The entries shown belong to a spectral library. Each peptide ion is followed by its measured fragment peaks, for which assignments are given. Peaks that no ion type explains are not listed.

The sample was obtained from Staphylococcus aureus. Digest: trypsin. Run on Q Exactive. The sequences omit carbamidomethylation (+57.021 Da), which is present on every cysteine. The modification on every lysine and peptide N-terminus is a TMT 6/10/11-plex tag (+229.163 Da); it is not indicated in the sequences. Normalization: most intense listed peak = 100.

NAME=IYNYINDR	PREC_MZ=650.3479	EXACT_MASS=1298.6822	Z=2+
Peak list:
112.087[10.99] "immonium R-NH3"
136.076[32.08] "immonium Y"
158.093[7.86] "y1-NH3"
175.119[73.43] "y1"
230.170[100.00] "tag ion"
272.135[5.39] "y2-H2O"
315.259[12.62] "a1"
343.254[12.73] "b1"
506.317[6.17] "b2"
620.360[20.02] "b3"
755.431[7.64] "a4"
783.422[19.80] "b4"
794.377[5.39] "y6"
896.510[5.95] "b5"
957.441[13.70] "y7"
Conf.: near certain, 99%